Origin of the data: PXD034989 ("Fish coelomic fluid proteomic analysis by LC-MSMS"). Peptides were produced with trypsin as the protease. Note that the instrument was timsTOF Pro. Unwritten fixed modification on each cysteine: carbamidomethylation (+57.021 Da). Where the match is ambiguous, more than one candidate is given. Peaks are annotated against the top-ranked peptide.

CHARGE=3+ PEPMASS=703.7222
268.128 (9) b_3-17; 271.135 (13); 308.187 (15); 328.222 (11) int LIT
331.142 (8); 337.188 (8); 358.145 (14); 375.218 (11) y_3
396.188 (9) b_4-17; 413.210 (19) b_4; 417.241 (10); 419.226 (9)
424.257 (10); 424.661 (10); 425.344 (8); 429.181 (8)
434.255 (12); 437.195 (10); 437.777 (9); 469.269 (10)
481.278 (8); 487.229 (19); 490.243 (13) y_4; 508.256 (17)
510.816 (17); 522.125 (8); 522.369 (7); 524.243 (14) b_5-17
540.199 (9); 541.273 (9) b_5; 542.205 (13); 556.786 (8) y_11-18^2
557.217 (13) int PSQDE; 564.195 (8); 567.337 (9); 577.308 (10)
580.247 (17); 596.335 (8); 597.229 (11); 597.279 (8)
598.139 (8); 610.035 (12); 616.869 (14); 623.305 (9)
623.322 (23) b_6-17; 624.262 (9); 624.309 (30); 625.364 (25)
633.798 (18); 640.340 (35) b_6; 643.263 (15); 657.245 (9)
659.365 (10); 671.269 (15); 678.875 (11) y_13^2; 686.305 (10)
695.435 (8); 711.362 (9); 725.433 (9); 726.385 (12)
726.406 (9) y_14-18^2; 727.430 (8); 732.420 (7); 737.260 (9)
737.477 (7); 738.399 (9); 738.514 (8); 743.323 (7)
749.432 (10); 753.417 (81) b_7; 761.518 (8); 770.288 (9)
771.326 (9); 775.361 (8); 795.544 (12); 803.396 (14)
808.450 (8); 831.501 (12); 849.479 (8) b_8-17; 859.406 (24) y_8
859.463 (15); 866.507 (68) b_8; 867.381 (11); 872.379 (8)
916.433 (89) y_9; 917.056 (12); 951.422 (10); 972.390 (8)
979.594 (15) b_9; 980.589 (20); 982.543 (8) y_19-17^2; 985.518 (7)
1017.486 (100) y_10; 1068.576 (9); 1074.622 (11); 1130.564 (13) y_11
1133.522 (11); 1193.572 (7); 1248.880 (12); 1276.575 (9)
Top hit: QGVQQVLLLITGGPSQDEVK (near certain, 99%)
Formula: C92H157N25O31
Calculated monoisotopic mass: 2108.1477 Da
Error: -1.4 ppm
Share of listed intensity explained: 41%
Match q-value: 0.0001
Observed mass: 2108.145 Da